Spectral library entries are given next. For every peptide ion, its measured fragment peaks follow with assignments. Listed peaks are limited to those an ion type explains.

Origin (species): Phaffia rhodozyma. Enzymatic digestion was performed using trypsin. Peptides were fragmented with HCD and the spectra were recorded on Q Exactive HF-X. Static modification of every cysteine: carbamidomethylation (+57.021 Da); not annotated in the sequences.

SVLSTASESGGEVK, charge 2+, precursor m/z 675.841
115.050 (5.8) [int(GG)]
129.102 (7.0) [y1-H2O]
145.061 (4.6) [int(SG)]
147.113 (6.4) [y1]
159.113 (87.7) [a2]
173.128 (7.5) [int(LS-CO)]
187.108 (100.0) [b2]
201.123 (15.9) [int(LS)]
246.180 (10.2) [y2]
300.192 (27.3) [b3]
369.213 (6.4) [b4-H2O]
387.224 (6.3) [b4]
432.245 (4.9) [y4]
473.727 (22.9) [y10-H2O 2+]
489.267 (11.8) [y5]
576.299 (26.4) [y6]
705.343 (15.0) [y7]
792.373 (56.2) [y8]
863.411 (47.1) [y9]
964.458 (40.1) [y10]
1033.481 (5.9) [y11-H2O]
1051.491 (74.3) [y11]
1164.575 (33.6) [y12]
Confidence: firm